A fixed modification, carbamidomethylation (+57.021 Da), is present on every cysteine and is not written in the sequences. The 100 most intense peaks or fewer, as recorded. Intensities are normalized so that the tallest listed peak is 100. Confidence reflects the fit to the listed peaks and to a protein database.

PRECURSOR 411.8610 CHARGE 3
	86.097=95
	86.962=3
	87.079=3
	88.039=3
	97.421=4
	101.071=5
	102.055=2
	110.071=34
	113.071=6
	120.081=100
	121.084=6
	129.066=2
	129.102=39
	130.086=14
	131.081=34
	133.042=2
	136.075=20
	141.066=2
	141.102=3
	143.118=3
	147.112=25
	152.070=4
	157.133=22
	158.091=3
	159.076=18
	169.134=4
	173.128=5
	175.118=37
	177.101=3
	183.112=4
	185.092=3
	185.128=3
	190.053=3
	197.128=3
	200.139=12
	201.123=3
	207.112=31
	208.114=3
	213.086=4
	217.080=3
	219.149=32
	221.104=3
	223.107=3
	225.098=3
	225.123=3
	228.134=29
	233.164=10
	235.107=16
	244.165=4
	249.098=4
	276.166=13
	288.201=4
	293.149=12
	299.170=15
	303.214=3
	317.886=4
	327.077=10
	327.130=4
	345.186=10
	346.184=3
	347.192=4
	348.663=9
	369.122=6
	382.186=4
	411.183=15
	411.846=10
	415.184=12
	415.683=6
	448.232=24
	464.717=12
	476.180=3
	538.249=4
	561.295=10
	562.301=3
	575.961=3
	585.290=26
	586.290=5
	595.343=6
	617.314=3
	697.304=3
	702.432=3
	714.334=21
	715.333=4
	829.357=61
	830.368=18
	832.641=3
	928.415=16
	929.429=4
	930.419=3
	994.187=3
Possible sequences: {"ASFVDEHCIR": "almost certain"}
Chemical formula: C52H80N16O17S
Monoisotopic mass: 1232.5608 Da
Cleavages seen: 8 of 9
Neutral mass: 1232.561 Da
Fragment matches: [(86.10, "imm L/I"), (88.04, "imm D"), (102.06, "imm E"), (110.07, "imm H"), (120.08, "imm F"), (121.08, "imm F M+1"), (131.08, "a2"), (133.04, "imm C(cam)"), (141.07, "b2-H2O"), (158.09, "y1-NH3"), (159.08, "b2"), (175.12, "y1"), (207.11, "int. SF-CO"), (208.11, "int. SF-CO M+1"), (235.11, "int. SF"), (288.20, "y2"), (293.15, "y4++"), (348.66, "y5-H2O++"), (411.18, "int. HCI"), (415.18, "y6++"), (415.68, "y6++ M+1"), (448.23, "y3"), (464.72, "y7++"), (538.25, "y8++"), (585.29, "y4"), (586.29, "y4 M+1"), (697.30, "y5-NH3"), (714.33, "y5"), (715.33, "y5 M+1"), (829.36, "y6"), (830.37, "y6 M+1")]

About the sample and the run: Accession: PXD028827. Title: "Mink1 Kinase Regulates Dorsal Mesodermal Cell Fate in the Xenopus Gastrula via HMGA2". The sample was prepared from Xenopus tropicalis. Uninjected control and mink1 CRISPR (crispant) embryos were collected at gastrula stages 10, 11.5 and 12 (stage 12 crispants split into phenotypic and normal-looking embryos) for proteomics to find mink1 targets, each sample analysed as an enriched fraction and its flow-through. Sample conditions: material: whole embryo lysate, soluble fraction; genotype: wild type; treatment: uninjected control; time: stage 12. The mass spectrometer used for acquisition was LTQ Orbitrap Elite.